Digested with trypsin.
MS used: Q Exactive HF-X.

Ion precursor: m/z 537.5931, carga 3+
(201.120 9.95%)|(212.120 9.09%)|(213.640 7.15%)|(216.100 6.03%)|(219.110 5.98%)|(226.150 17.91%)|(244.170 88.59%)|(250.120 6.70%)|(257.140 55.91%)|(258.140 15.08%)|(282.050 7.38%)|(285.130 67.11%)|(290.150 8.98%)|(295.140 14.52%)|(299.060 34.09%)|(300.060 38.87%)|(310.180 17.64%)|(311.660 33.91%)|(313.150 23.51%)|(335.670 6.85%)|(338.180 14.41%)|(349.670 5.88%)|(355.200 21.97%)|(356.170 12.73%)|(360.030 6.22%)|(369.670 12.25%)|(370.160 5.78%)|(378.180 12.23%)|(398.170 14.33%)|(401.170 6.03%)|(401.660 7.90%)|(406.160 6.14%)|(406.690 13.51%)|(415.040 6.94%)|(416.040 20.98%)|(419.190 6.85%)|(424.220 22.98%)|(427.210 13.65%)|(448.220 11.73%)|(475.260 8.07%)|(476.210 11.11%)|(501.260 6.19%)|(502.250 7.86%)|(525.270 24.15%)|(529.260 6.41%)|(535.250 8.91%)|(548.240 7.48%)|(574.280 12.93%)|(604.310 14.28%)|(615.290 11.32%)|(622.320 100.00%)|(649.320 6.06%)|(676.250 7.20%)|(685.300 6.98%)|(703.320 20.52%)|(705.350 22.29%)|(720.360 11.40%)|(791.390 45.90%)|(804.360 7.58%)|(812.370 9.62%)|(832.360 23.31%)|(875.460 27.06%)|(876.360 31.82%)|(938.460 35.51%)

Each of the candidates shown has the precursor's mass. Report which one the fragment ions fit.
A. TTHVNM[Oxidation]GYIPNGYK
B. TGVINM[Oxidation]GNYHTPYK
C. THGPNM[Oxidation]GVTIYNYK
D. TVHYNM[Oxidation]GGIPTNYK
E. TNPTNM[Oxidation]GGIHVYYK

D fits best. Matching b and y ions: 1 for A, 2 for B, 2 for C, 9 for D and 3 for E.

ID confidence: 99%
Matched peaks: 201.120 [b2], 295.140 [int(PTN-H2O)], 310.180 [y2], 311.660 [y5^2+], 313.150 [int(PTN)], 338.180 [b3], 401.170 [b7-H2O^2+], 401.660 [b7-NH3^2+], 424.220 [y3], 525.270 [y4], 535.250 [b10-NH3^2+], 604.310 [y5-H2O], 615.290 [b5], 622.320 [y5], 812.370 [b8-CH4SO], 876.360 [b8]